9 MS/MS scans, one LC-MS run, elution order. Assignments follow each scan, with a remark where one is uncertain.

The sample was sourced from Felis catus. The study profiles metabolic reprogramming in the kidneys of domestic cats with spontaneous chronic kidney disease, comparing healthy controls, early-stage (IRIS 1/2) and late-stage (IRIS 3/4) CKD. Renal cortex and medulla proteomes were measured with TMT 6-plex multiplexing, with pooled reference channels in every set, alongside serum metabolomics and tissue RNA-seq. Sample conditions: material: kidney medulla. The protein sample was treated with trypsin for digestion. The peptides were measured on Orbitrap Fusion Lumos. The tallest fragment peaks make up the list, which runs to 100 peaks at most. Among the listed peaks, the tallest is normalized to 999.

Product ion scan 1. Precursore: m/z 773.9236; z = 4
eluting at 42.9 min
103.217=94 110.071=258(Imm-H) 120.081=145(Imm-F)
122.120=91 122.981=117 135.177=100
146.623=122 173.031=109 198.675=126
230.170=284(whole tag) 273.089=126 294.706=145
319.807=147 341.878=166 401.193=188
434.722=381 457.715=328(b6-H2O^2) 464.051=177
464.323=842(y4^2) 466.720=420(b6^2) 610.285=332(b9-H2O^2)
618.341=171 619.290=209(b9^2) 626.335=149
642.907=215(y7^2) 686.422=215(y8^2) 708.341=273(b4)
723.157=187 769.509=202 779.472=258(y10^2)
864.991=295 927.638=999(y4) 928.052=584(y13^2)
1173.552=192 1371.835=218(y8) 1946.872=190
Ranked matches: {"[+229.1629]-M[+15.9949]ETTHSFGTPSISVSTQQPPK[+229.1629]K[+229.1629] selected as M+1": "90%"}
PTMs: a TMT 6/10/11-plex tag on the N-terminus, oxidation on M1, a TMT 6/10/11-plex tag on K21 and a TMT 6/10/11-plex tag on K22; Bond coverage: 7 of 21; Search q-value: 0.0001

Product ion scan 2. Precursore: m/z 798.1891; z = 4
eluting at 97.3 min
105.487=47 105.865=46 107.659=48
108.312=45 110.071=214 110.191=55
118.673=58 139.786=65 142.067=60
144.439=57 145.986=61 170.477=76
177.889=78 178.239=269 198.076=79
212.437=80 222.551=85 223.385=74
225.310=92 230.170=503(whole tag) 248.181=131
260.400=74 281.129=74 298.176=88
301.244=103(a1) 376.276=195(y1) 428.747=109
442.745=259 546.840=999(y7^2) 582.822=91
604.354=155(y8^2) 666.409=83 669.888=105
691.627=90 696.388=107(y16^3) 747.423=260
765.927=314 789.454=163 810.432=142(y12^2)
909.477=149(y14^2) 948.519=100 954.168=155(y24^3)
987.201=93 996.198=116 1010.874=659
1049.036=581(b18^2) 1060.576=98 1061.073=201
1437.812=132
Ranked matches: {"[+229.1629]-VSATENSLAIRPTPAEDDSRNFLVK[+229.1629] selected as M+1": "90%"}
PTMs: a TMT 6/10/11-plex tag on the N-terminus and a TMT 6/10/11-plex tag on K25; Bond coverage: 7 of 24; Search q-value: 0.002

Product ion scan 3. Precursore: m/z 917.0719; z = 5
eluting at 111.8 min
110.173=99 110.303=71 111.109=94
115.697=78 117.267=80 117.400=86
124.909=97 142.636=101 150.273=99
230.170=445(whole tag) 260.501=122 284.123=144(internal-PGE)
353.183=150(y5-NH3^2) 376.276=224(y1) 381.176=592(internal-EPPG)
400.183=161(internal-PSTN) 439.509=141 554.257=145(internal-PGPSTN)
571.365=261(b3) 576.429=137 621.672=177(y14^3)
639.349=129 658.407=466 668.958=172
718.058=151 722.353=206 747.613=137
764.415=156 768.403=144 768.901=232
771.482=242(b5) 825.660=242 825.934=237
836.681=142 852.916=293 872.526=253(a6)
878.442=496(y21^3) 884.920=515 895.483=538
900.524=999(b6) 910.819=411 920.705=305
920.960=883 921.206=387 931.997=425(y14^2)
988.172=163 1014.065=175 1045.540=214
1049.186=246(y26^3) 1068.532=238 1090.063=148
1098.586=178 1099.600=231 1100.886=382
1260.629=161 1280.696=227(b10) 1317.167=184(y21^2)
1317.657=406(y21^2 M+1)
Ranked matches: {"[+229.1629]-LLDSLEPPGEPGPSTNIPENDTVDGRDEK[+229.1629]PAASDSSGK[+229.1629] selected as M+2": "60%"}

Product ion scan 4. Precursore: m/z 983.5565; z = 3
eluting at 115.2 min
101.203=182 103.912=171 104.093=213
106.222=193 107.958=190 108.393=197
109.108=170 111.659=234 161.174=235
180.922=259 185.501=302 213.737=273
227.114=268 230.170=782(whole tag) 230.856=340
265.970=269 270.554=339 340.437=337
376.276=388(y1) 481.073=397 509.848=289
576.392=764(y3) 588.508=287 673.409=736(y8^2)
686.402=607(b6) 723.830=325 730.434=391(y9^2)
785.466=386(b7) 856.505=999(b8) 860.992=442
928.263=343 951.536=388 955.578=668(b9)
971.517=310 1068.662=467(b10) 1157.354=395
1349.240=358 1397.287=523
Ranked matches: {"[+229.1629]-GVVGGSVAVLC[+57.0215]PYNPK[+229.1629]EADSLK[+229.1629] selected as M+1": "90%"}
PTMs: a TMT 6/10/11-plex tag on the N-terminus, carbamidomethylation on C11, a TMT 6/10/11-plex tag on K16 and a TMT 6/10/11-plex tag on K22; Bond coverage: 9 of 21; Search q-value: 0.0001

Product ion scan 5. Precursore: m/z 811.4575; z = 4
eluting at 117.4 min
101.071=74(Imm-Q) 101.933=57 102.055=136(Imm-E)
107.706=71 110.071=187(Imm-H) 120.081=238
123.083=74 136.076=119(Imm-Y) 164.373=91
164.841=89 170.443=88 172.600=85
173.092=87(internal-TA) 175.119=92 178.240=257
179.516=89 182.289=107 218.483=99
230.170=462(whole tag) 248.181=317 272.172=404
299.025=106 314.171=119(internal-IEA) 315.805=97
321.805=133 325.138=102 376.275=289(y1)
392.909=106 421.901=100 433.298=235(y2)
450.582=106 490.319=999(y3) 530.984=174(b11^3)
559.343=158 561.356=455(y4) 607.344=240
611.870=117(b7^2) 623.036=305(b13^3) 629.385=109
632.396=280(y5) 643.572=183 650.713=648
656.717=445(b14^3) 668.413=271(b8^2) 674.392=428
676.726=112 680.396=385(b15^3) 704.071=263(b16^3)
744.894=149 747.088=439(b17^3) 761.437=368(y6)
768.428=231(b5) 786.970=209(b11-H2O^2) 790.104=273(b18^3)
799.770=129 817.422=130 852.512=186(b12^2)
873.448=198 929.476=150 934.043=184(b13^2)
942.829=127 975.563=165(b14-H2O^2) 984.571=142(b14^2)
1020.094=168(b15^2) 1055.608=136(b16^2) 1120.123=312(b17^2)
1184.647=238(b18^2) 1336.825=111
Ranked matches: {"[+229.1629]-TTQAHPK[+229.1629]LPGTIYTAAEEIEAAGGK[+229.1629] selected as M+1": "99%"}
PTMs: a TMT 6/10/11-plex tag on the N-terminus, a TMT 6/10/11-plex tag on K7 and a TMT 6/10/11-plex tag on K25; Bond coverage: 17 of 24; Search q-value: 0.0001

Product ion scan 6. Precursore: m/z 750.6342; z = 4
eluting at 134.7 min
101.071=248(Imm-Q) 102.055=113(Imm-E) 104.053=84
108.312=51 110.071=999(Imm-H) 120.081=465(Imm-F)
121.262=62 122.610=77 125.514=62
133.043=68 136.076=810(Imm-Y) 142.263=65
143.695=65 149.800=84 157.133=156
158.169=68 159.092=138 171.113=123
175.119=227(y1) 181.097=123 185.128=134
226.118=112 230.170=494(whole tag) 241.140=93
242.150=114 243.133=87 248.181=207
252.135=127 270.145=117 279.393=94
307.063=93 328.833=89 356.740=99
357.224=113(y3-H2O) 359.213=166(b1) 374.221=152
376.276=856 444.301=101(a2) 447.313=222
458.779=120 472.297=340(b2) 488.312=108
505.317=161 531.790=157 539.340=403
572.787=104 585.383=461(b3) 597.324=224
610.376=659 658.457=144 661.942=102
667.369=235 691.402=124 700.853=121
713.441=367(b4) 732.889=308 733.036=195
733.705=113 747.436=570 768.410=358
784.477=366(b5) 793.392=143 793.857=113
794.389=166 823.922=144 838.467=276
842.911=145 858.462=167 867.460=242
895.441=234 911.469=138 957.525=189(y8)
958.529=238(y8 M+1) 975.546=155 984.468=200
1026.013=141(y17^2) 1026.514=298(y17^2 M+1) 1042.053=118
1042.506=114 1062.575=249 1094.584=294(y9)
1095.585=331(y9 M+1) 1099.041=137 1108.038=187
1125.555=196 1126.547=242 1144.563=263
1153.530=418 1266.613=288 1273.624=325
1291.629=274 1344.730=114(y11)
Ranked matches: {"[+229.1629]-ELLQAYGEDYIEHLHGQFLHSLR selected as M+2": "85%"}
PTMs: a TMT 6/10/11-plex tag on the N-terminus; Bond coverage: 10 of 22; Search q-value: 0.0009

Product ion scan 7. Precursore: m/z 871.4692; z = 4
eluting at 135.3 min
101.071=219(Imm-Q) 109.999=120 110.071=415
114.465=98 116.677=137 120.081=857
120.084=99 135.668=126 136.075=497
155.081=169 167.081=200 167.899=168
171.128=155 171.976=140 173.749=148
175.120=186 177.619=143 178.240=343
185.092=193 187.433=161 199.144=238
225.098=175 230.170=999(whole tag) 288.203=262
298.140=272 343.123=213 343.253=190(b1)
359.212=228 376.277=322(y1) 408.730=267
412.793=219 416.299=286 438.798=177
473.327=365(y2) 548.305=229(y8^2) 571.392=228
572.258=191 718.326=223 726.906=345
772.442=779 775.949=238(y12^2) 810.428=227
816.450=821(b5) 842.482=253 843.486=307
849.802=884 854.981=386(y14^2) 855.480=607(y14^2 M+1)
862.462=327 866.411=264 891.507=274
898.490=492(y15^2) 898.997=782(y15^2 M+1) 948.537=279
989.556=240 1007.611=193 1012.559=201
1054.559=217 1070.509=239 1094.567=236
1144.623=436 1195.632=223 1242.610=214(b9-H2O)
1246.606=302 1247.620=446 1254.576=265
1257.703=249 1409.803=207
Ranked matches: {"[+229.1629]-ILC[+57.0215]EAPMESVVQVSGTVISRPPGQENPK[+229.1629] selected as M+2": "40%", "[+229.1629]-ILC[+57.0215]EAPMESVVQVSGTVISRPPGQEN[+0.9840]PK[+229.1629] selected as M+1": "35%", "[+229.1629]-ILC[+57.0215]EAPMESVVQ[+0.9840]VSGTVISRPPGQENPK[+229.1629] selected as M+1": "10%"}
The extra dalton could be deamidation or an isotope peak.

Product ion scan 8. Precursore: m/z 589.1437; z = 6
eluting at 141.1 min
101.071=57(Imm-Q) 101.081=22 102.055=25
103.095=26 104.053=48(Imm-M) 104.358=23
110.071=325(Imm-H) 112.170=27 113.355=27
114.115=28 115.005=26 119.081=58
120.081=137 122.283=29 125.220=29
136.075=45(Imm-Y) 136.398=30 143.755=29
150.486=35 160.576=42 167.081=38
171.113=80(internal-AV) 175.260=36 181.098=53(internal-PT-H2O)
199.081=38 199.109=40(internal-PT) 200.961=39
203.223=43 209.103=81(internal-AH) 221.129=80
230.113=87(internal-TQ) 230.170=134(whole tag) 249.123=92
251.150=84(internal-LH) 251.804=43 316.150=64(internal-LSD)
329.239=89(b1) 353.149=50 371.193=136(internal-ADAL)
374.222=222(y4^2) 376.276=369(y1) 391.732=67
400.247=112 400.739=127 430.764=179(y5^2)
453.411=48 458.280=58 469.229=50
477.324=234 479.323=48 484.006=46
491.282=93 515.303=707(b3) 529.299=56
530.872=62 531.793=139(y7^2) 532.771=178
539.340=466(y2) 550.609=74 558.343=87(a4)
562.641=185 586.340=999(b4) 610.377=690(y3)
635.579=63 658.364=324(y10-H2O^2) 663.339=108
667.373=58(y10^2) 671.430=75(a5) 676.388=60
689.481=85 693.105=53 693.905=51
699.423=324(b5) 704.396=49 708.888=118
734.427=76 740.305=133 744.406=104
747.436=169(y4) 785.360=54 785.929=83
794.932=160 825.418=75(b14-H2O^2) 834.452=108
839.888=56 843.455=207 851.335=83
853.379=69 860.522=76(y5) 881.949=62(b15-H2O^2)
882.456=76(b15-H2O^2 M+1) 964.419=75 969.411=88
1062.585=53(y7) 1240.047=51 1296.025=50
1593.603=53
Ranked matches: {"[+229.1629]-VADALTQAVAHMDDLPTAM[+15.9949]SALSDLHAYK[+229.1629]": "45%", "[+229.1629]-VADALTQAVAHM[+15.9949]DDLPTAMSALSDLHAYK[+229.1629]": "45%"}
The fragments leave the site open.

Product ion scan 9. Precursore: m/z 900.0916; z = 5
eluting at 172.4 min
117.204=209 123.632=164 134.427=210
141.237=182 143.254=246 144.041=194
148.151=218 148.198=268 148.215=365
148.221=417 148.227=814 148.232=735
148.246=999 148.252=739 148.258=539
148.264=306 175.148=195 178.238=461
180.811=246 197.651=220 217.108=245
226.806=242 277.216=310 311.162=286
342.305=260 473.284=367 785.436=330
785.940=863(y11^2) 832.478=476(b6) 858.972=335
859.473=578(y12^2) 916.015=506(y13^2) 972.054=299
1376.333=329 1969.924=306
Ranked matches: {"[+229.1629]-FADVLGLEEEALGSVPAPAC[+57.0215]ALLLLFPLTAQHEN[+0.9840]FRK[+229.1629]": "15%", "[+229.1629]-FADVLGLEEEALGSVPAPAC[+57.0215]ALLLLFPLTAQHENFRK[+229.1629] selected as M+1": "15%", "[+229.1629]-FADVLGLEEEALGSVPAPAC[+57.0215]ALLLLFPLTAQ[+0.9840]HENFRK[+229.1629]": "10%"}